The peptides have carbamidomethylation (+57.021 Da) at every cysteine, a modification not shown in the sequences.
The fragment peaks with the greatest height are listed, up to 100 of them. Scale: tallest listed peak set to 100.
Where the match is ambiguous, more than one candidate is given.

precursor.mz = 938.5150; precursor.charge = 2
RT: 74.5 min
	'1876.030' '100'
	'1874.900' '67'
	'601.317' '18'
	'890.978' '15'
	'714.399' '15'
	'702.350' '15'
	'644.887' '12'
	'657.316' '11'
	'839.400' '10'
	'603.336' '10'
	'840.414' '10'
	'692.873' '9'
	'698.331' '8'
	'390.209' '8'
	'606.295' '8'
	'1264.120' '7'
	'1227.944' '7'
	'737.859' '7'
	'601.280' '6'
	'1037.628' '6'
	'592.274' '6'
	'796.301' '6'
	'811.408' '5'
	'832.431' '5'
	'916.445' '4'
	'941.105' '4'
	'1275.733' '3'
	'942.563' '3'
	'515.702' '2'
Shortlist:
1) MIDTQHLPIILPEVEK	60%
Measured neutral mass: 1875.015 Da
Fragment annotation: 601.317 y(5); 714.399 y(6); 811.408 a(7); 839.400 b(7); 1037.628 y(9); 1275.733 b(11)

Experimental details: Derived from Flavobacterium johnsoniae. The sample: medium: CYE medium. The proteins were cleaved with trypsin. The instrument used was timsTOF Pro.